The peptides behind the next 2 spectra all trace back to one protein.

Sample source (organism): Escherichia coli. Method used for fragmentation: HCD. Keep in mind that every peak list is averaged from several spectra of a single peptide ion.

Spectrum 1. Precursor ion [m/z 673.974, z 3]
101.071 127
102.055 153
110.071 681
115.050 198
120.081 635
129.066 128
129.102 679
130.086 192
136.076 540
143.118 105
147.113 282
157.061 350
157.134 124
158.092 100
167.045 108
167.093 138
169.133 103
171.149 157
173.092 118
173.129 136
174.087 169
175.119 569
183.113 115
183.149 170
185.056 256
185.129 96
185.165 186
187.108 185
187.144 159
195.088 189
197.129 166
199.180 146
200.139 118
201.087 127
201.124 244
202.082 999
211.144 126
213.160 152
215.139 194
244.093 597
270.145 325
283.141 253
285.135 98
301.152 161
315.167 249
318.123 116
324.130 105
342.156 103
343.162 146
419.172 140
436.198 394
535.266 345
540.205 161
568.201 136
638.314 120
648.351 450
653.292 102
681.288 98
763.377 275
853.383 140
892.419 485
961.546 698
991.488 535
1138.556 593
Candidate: SNLDEEGHFVEDLVTC(cam)R
How sure: 99%
Could also be: none close
Fragment annotation: y1 175.12, y3 436.20, y4 535.27, y5 648.35, y6 763.38, y7 892.42, y8 991.49, y9 1138.56, y10^2 638.31, y14^2 853.38, b2 202.08, b3 315.17, y1-NH3 158.09, y2-NH3 318.12, y3-NH3 419.17, b2-NH3 185.06, a2 174.09, int GH-CO 167.09, int VT-CO 173.13, int VT-H2O 183.11, int LV-CO 185.17, int GH 195.09, int VT 201.12, int LV 213.16, int HF 285.14, int EGH 324.13, int GHF 342.16, int NLD 343.16, imm. E 102.06, imm. H 110.07, imm. F 120.08

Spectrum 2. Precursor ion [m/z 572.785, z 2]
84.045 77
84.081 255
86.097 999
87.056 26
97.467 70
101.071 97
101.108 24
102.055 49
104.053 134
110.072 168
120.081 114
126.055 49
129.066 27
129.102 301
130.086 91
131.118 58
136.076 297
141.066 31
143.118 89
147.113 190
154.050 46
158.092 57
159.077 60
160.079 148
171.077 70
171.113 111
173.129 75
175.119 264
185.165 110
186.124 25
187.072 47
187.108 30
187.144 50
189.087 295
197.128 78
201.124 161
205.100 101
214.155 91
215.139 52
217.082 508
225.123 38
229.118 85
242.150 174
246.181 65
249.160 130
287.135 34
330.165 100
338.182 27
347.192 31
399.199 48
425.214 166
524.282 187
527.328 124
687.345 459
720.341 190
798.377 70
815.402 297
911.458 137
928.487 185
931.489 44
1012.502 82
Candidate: SELQYVSYR
How sure: 99%
Could also be: none close
Fragment annotation: y1 175.12, y2 338.18, y3 425.21, y4 524.28, y5 687.35, y6 815.40, y7 928.49, b2 217.08, b3 330.17, y1-NH3 158.09, y6-NH3 798.38, y6-H2O^2 399.20, y7-NH3 911.46, a2 189.09, int VS 187.11, int LQ-CO 214.16, int LQ 242.15, imm. E-H2O 84.05, imm. L/I 86.10, imm. Q 101.07, imm. E 102.06, imm. Y 136.08

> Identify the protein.
DNA-directed RNA polymerase subunit beta (rpoB, P0A8V2).

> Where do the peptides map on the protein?
SELQYVSYR (66-74), SNLDEEGHFVEDLVTCR (621-637).

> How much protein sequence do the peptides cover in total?
26 of 1342 amino acid residues (2%).